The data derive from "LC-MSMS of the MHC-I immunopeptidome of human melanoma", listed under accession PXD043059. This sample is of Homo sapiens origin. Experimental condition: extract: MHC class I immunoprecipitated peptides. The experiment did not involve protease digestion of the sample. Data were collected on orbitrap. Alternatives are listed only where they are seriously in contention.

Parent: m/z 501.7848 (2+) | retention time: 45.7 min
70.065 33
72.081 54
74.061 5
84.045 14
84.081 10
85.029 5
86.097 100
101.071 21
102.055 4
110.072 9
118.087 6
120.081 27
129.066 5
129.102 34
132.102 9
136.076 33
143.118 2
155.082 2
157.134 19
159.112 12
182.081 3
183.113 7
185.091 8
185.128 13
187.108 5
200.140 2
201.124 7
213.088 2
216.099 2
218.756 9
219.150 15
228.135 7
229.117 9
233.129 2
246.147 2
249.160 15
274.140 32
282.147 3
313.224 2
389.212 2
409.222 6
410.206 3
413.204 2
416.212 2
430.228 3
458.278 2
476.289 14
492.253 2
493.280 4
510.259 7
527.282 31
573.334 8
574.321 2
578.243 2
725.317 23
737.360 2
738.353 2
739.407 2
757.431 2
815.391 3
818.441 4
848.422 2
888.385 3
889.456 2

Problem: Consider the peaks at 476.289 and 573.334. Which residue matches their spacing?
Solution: The separation is 97.045, consistent with proline (P) at residue mass 97.053.

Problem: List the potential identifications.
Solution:
* LAKYPPSQV [confident, 99%]

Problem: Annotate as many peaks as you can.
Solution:
  70.065 imm(P)
  72.081 imm(V)
  84.045 imm(Q-NH3)
  84.081 imm(K-NH3)
  86.097 imm(L/I)
  101.071 imm(Q)
  118.087 y1+
  136.076 imm(Y)
  157.134 a2+
  185.091 int PS
  185.128 b2+
  200.140 int AK
  216.099 int SQ
  228.135 y2-H2O+
  229.117 y2-NH3+
  246.147 y2+
  282.147 int PPS
  313.224 b3+
  410.206 int PPSQ
  413.204 y4-NH3+
  430.228 y4+
  458.278 b4-H2O+
  476.289 b4+
  493.280 parent-NH3++
  510.259 y5-NH3+
  527.282 y5+
  573.334 b5+
  739.407 b7-H2O+
  757.431 b7+
  818.441 y7+

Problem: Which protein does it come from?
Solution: UPF0696 protein C11orf68 (C11orf68, Q9H3H3), residues 95 to 103.

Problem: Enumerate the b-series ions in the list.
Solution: b2, b3, b4, b5 and b7.